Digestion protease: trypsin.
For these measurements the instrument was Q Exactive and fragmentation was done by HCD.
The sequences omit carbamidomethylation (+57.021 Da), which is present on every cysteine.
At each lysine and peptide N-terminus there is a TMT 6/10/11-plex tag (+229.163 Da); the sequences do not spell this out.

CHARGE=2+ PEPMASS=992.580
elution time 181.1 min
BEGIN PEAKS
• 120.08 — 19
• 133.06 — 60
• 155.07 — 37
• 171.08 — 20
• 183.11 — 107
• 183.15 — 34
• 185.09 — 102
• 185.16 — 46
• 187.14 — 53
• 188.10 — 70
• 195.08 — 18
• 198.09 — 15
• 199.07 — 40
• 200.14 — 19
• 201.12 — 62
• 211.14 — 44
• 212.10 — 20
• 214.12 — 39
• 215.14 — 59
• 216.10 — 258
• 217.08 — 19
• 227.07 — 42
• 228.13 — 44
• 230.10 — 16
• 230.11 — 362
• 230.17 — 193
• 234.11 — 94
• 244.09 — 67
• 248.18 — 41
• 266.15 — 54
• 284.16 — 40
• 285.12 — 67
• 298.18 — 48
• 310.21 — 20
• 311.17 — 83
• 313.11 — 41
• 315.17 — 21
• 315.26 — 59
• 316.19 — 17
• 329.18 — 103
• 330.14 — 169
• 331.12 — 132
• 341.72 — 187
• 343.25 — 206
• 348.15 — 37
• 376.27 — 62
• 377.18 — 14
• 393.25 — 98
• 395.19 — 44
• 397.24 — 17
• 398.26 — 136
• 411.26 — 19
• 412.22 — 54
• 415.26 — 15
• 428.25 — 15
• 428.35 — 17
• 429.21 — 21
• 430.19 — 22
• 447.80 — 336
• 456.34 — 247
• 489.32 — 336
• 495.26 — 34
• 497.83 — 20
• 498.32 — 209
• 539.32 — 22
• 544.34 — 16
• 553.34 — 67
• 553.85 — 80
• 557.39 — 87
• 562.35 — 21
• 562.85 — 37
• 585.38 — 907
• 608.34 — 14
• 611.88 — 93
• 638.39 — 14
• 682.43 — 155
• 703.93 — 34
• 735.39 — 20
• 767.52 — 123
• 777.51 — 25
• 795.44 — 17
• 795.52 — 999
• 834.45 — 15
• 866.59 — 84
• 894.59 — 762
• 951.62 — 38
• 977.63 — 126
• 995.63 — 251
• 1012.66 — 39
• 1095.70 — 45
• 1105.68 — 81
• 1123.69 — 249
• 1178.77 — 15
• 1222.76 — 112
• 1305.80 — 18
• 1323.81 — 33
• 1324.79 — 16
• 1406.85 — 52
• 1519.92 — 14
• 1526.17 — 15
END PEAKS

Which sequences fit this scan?
- LLEPLVTQVTTLVNTN	confident

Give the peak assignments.
* 133.06 = y1
* 183.11 = internal VT-H2O
* 183.15 = internal PL-CO
* 187.14 = internal TL-CO
* 200.14 = internal QV-CO
* 201.12 = internal VT
* 211.14 = internal PL
* 212.10 = internal TQ-H2O
* 214.12 = internal VN
* 215.14 = internal TL
* 216.10 = y2-H2O
* 217.08 = y2-NH3
* 228.13 = internal QV
* 230.11 = internal TQ
* 230.17 = whole tag
* 234.11 = y2
* 298.18 = internal TTL-H2O
* 310.21 = internal PLV
* 311.17 = internal VTQ-H2O
* 315.17 = internal VNT
* 315.26 = a1
* 316.19 = internal TTL
* 329.18 = internal VTQ
* 330.14 = y3-H2O
* 331.12 = y3-NH3
* 343.25 = b1
* 348.15 = y3
* 411.26 = internal PLVT
* 415.26 = internal VTTL
* 428.25 = internal VTQV
* 428.35 = a2
* 429.21 = y4-H2O
* 430.19 = y4-NH3
* 456.34 = b2
* 539.32 = internal PLVTQ
* 557.39 = a3
* 585.38 = b3
* 638.39 = internal PLVTQV
* 682.43 = b4
* 767.52 = a5
* 777.51 = b5-H2O
* 795.52 = b5
* 866.59 = a6
* 894.59 = b6
* 977.63 = b7-H2O
* 995.63 = b7
* 1095.70 = a8
* 1105.68 = b8-H2O
* 1123.69 = b8
* 1222.76 = b9
* 1305.80 = b10-H2O
* 1323.81 = b10
* 1406.85 = b11-H2O
* 1519.92 = b12-H2O

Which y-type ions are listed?
y1, y2 and y3.

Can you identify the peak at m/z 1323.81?
Identity of m/z 1323.81: b10 - the first 10 residues (LLEPLVTQVT), charge 1+.